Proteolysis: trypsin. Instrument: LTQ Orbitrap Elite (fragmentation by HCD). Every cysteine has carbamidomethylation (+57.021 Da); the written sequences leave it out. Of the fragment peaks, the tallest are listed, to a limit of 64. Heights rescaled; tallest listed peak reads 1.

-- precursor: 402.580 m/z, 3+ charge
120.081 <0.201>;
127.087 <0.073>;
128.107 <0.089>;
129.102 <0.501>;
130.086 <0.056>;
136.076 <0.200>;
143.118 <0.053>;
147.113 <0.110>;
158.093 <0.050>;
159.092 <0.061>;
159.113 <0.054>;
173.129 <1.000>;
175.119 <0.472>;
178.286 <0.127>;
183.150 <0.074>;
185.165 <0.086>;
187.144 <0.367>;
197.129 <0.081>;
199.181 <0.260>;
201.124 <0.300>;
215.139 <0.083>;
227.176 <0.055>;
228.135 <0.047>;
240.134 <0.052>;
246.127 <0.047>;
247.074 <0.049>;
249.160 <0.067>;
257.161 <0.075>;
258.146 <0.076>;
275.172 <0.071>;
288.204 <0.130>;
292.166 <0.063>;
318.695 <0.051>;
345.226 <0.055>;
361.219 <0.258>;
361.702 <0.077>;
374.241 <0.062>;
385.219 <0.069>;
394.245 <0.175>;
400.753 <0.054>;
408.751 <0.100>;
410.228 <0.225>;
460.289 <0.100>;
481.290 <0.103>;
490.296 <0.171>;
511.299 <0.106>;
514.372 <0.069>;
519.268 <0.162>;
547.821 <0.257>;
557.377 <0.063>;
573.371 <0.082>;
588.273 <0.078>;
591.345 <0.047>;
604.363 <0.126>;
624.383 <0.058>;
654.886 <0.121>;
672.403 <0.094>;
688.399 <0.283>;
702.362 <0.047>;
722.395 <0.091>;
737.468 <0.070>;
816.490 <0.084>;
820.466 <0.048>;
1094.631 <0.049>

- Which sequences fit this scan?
  LIYKDLVSVR
Assignment confidence: high

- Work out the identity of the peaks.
  175.119: y1; 688.399: y6; 199.181: a2; 361.219: y3; 136.076: imm(Y); 460.289: y4; 408.751: y7^2+; 816.490: y7; 573.371: y5; 257.161: y2-17; 227.176: b2; 158.093: y1-17

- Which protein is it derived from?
  Cilia- and flagella-associated protein 300 (Cfap300, Q8CC70), residues 196 to 205.

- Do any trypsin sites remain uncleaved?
  1 left uncut: after K4.

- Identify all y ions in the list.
  y1, y3, y4, y5, y6 and y7.